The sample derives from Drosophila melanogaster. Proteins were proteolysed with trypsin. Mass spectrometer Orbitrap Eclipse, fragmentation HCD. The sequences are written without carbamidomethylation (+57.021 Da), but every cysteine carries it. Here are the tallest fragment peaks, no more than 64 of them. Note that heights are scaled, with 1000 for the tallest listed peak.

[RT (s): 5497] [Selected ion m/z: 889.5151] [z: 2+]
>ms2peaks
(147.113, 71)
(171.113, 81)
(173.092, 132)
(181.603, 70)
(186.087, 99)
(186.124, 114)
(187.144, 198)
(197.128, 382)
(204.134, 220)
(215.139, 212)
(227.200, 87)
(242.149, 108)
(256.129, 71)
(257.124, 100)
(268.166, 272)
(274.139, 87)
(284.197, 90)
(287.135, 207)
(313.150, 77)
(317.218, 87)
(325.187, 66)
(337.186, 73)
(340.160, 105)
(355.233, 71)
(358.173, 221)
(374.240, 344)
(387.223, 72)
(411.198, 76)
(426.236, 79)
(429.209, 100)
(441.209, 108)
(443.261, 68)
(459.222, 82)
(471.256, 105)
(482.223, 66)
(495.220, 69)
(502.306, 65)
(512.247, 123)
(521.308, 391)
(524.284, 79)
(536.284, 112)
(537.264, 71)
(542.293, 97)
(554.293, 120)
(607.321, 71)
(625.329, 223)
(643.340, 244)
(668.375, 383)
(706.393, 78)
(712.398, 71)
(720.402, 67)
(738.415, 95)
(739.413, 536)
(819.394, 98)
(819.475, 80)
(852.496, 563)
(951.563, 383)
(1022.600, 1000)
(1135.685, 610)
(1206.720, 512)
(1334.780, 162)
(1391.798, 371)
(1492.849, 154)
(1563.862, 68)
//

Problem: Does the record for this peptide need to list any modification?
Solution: No reportable modification.

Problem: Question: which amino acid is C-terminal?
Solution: It is lysine (K).

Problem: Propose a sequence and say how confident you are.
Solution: LTATGQAIAVLAFFGLGK
Chance of being right: 0.99

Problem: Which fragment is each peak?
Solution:
- y1, 147.113
- int. AV, 171.113
- int. TA, 173.092
- int. GQ, 186.087
- y2-H2O, 186.124
- a2, 187.144
- b2-H2O, 197.128
- y2, 204.134
- b2, 215.139
- int. TAT-H2O, 256.129
- int. GQA, 257.124
- b3-H2O, 268.166
- int. TAT, 274.139
- int. IAV, 284.197
- int. TGQ, 287.135
- y3, 317.218
- int. AIAV, 355.233
- int. ATGQ, 358.173
- y4, 374.240
- b4, 387.223
- b5-H2O, 426.236
- y5, 521.308
- b6-H2O, 554.293
- b7-H2O, 625.329
- b7, 643.340
- y6, 668.375
- b8-H2O, 738.415
- y7, 739.413
- y8, 852.496
- y9, 951.563
- y10, 1022.600
- y11, 1135.685
- y12, 1206.720
- y13, 1334.780
- y14, 1391.798
- y15, 1492.849

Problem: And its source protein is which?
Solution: SP1173 (SP1173, Q9NGV3), residues 606 to 623.

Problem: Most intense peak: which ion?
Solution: m/z 1022.600 is due to y10, that is, the last 10 residues (AVLAFFGLGK), charge 1+.

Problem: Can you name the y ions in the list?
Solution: y1, y2, y3, y4, y5, y6, y7, y8, y9, y10, y11, y12, y13, y14 and y15.